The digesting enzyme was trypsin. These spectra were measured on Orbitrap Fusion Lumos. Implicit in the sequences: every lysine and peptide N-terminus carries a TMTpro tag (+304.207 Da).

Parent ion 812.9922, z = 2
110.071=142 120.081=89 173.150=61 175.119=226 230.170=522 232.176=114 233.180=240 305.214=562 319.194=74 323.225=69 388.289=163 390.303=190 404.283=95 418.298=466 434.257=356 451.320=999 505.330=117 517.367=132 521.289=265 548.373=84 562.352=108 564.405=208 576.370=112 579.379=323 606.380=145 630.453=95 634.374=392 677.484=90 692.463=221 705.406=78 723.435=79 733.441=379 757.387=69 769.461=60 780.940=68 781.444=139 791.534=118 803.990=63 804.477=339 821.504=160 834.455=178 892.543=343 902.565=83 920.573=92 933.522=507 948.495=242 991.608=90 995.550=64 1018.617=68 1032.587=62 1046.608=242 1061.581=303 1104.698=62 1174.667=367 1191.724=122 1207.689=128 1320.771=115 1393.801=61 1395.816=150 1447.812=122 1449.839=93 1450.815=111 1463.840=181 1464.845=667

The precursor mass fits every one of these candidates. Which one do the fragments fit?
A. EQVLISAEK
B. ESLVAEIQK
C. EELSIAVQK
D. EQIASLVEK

Final answer: B, ESLVAEIQK. b and y ions with a match: 4 for A, 16 for B, 6 for C and 4 for D.

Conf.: 99%
Interpreted peaks:
- 305.214: whole tag
- 434.257: b1
- 451.320: y1
- 521.289: b2
- 562.352: y2-NH3
- 579.379: y2
- 606.380: a3
- 634.374: b3
- 692.463: y3
- 733.441: b4
- 803.990: parent-H2O(2+)
- 804.477: b5
- 821.504: y4
- 892.543: y5
- 933.522: b6
- 991.608: y6
- 1018.617: a7
- 1046.608: b7
- 1104.698: y7
- 1174.667: b8
- 1191.724: y8